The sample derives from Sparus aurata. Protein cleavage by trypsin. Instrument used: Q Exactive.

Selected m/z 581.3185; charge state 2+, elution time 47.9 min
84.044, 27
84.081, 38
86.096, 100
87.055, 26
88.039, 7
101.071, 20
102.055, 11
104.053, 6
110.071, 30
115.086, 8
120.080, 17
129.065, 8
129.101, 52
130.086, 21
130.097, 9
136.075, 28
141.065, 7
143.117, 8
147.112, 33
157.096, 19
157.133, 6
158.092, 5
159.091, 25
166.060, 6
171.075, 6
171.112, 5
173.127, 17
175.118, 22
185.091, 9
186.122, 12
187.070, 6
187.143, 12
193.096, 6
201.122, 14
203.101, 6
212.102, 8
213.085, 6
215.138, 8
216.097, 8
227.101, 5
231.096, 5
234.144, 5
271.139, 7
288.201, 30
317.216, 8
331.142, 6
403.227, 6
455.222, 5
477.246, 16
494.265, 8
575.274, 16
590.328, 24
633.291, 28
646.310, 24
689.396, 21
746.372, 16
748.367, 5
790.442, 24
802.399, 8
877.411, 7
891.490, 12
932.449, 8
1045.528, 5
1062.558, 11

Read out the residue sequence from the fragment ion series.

Since the precursor at m/z 581.3185 has charge 2+, its neutral mass is 1160.622 Da.

y-ion ladder, read starting at the C-terminus, from H2O plus a proton (19.018):
y1 147.112: +128.094 = K
y3 317.216: +170.104 = a gap, perhaps A + V, or G + L/I
y4 477.246: +160.030 = C(+57.02)
y5 590.328: +113.082 = L/I
y6 689.396: +99.068 = V
y7 790.442: +101.046 = T
y8 891.490: +101.048 = T
y10 1062.558: +171.068 = a gap, perhaps G + N
MH+ - last y ion: 99.07 = V

b series, read from the N-terminus, beginning at a proton (1.007):
b? 157.096: +156.089 = a gap, perhaps R, or G + V
b? 271.139: +114.043 = N

Between the cleavages of b 157.096 and y 1062.558, by the precursor mass: 57.02 = G

Together the steps give VGNTTVLC[+57.0215]<170.104>K, with each open stretch written as its mass. L stands for leucine or isoleucine, which have the same mass.

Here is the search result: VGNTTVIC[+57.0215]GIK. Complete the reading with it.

The gap of 170.104 is GI, calculated 170.106.
The peptide's calculated mass is 1160.622 Da.

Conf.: 99%
Annotation: 84.081 is Imm-K-NH3 | 86.096 is Imm-L/I | 87.055 is Imm-N | 129.101 is a2 | 130.086 is y1-NH3 | 147.112 is y1 | 157.096 is b2 | 271.139 is b3 | 317.216 is y3 | 331.142 is int. IC[+57.0215]G | 455.222 is b5-H2O | 477.246 is y4 | 494.265 is y9-H2O²⁺ | 590.328 is y5 | 689.396 is y6 | 790.442 is y7 | 891.490 is y8 | 1045.528 is y10-NH3 | 1062.558 is y10